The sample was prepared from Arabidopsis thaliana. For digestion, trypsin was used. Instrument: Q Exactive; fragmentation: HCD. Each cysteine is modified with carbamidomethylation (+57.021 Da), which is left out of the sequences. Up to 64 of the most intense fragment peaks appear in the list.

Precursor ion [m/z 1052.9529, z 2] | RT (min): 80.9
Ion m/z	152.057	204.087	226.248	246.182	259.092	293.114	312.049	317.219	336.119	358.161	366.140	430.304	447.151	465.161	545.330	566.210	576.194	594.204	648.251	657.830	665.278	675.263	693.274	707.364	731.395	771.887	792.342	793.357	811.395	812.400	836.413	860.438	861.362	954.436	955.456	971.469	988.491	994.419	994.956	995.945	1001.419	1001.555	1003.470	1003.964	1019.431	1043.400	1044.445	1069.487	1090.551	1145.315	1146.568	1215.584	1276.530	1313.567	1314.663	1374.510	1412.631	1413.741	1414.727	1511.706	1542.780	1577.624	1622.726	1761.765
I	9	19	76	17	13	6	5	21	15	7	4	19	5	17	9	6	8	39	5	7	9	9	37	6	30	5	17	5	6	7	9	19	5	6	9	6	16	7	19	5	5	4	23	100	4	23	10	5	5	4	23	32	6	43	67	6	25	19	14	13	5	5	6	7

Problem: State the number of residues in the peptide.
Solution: It contains 19 residues.

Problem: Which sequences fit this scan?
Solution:
1. DGYEEVVS(ph)GTQEGEDLAVK	very high, 99%

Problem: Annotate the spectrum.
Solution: [(246.182, "y2"), (259.092, "internal EE"), (293.114, "internal YE"), (317.219, "y3"), (336.119, "b3"), (358.161, "internal EEV"), (366.140, "internal VVS(ph)"), (430.304, "y4"), (447.151, "b4-18"), (465.161, "b4"), (545.330, "y5"), (566.210, "a5"), (576.194, "b5-18"), (594.204, "b5"), (657.830, "y13-98^2"), (665.278, "a6"), (675.263, "b6-18"), (693.274, "b6"), (707.364, "y14-98^2"), (731.395, "y7"), (771.887, "y15-98^2"), (792.342, "b7"), (836.413, "y16-98^2"), (860.438, "y8"), (861.362, "b8-98"), (971.469, "y9-17"), (988.491, "y9"), (1003.964, "precursor-98^2"), (1019.431, "b10-98"), (1044.445, "precursor-17^2"), (1146.568, "y11"), (1215.584, "y12-98"), (1276.530, "b12-98"), (1313.567, "y12"), (1314.663, "y13-98"), (1374.510, "b12"), (1412.631, "y13"), (1511.706, "y14"), (1542.780, "y15-98"), (1577.624, "b15-98"), (1622.726, "y15-18")]